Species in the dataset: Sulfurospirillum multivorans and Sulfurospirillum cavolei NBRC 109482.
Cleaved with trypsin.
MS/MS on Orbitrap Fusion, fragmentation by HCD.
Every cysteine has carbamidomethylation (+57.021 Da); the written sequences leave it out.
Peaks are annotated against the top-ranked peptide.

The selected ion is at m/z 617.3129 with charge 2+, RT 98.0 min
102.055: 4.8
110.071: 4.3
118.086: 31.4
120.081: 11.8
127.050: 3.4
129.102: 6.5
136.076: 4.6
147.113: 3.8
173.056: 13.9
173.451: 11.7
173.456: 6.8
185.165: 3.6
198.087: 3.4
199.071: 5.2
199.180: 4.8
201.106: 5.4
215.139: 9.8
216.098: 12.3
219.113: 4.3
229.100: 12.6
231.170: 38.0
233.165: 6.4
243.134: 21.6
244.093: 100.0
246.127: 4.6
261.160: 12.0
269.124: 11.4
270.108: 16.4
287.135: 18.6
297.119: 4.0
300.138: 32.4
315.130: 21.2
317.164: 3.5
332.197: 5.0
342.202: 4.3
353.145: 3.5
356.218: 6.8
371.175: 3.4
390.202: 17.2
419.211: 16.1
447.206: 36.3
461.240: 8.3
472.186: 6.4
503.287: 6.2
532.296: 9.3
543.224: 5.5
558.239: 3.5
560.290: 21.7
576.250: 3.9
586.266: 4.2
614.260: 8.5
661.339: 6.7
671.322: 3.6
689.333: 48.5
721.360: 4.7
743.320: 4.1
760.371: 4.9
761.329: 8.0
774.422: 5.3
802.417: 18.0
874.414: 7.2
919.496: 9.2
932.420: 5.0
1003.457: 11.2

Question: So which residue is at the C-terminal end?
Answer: Valine (V)

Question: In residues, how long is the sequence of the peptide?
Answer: It contains 12 residues.

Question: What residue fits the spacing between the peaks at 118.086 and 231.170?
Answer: Observed 113.084, residue mass 113.084, matched to leucine or isoleucine (L/I).

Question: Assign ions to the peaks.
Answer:
118.086	y1
231.170	y2
919.496	y8
173.056	b2
244.093	b3
315.130	b4
543.224	b6
614.260	b7
761.329	b8
874.414	b9
1003.457	b10
342.202	y3-H2O
297.119	b4-H2O
743.320	b8-H2O
216.098	a3
287.135	a4
586.266	a7
300.138	int(APM)
332.197	int(AFL)
356.218	int(LEL)
371.175	int(AAPM)
390.202	int(FLE)
447.206	int(PMAF)
461.240	int(AFLE)
503.287	int(FLEL)
560.290	int(PMAFL)
689.333	int(PMAFLE)
102.055	Imm-E
120.081	Imm-F

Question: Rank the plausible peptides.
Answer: GDAAPMAFLELV
Assignment confidence: 0.99

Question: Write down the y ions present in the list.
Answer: y1, y2 and y8.

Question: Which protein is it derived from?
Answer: 50S ribosomal protein L17 (SMUL_2677, A0AA86AQN1, Sulfurospirillum multivorans), residues 82 to 93.

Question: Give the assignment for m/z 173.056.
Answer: Ion b2 is the peak at m/z 173.056: the first 2 residues (GD), charge 1+.

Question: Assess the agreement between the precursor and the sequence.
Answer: +0.1 ppm, based on a calculated m/z of 617.3128.